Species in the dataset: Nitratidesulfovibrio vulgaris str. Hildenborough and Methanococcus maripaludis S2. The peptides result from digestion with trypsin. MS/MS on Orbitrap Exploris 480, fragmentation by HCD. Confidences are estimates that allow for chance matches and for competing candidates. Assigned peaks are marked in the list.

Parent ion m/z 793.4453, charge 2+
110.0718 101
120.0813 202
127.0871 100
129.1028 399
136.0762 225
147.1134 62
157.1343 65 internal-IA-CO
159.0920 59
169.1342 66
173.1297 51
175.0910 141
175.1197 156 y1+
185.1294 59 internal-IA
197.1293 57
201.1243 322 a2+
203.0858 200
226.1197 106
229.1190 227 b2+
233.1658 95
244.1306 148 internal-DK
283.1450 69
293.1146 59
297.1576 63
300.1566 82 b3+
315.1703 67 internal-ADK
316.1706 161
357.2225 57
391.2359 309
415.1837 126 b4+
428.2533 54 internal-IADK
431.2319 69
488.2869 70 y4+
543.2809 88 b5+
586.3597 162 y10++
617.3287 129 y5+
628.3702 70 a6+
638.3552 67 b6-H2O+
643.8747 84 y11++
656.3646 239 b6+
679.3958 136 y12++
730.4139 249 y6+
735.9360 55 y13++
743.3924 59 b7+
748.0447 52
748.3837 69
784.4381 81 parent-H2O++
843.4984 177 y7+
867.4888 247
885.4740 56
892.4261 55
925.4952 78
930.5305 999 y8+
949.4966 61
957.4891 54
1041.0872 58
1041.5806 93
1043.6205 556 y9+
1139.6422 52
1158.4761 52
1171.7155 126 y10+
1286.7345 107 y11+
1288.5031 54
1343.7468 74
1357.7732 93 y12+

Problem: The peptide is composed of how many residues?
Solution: It has 14 residues.

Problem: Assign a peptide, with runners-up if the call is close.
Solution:
#1 DIADKISIIEEIAR: 0.99

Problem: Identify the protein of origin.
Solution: Methyl-accepting chemotaxis protein (DVU_0591, Q72EI7, Nitratidesulfovibrio vulgaris), residues 451 to 464.